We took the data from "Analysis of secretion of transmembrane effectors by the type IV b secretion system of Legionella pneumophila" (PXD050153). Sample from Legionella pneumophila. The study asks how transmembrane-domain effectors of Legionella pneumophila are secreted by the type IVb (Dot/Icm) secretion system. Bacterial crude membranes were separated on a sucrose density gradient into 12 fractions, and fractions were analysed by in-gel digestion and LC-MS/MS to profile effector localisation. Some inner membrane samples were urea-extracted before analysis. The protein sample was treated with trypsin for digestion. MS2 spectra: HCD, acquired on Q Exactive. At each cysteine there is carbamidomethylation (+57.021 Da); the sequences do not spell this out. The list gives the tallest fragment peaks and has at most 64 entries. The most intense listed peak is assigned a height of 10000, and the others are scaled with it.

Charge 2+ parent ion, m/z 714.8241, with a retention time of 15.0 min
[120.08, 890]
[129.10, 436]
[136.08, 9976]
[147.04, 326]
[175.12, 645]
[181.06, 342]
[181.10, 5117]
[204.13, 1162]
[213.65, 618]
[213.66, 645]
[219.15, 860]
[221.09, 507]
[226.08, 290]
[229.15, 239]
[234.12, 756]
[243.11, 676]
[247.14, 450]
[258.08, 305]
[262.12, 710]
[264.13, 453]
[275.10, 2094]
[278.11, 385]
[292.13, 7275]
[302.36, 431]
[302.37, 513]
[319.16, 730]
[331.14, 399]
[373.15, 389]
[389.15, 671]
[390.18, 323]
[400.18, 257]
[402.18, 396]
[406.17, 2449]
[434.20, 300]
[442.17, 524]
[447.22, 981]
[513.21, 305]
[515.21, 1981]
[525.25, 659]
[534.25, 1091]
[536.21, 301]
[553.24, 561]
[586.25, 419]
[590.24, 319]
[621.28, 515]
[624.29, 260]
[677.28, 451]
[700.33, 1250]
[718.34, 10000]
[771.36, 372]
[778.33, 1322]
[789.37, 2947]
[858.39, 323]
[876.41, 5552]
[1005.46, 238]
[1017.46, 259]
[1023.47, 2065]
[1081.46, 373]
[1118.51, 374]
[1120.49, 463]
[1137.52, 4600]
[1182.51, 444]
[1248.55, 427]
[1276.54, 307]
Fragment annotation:
- 120.08: imm. F
- 129.10: y(1)-H2O
- 136.08: imm. Y
- 204.13: y(2)
- 234.12: int. NF-CO
- 243.11: int. QN
- 262.12: int. NF
- 264.13: a(2)
- 275.10: b(2)-NH3
- 292.13: b(2)
- 319.16: y(3)
- 389.15: b(3)-NH3
- 390.18: int. QNF
- 400.18: int. PSSGA
- 406.17: b(3)
- 447.22: y(5)
- 515.21: int. PSSGAD
- 525.25: a(4)
- 534.25: y(6)
- 536.21: b(4)-NH3
- 553.24: b(4)
- 621.28: y(7)
- 624.29: y(13)-H2O++
- 700.33: y(8)-H2O
- 718.34: y(8)
- 771.36: y(9)-H2O
- 789.37: y(9)
- 858.39: y(10)-H2O
- 876.41: y(10)
- 1005.46: y(11)-H2O
- 1023.47: y(11)
- 1120.49: y(12)-NH3
- 1137.52: y(12)
- 1248.55: y(13)-NH3
Candidates:
- YQNFSAPSSGADGK, 0.99
Modifications: none | Molecular formula: C61H89N17O23 | Monoisotopic mass: 1427.6317 Da | Bonds covered: 10 of 13 | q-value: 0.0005 | Protein: IcmX (IcmY) (icmX, Q5ZS30) | Observed mass: 1427.634 Da | Order taken from the database: Y1-Q2, G10-A11, G13-K14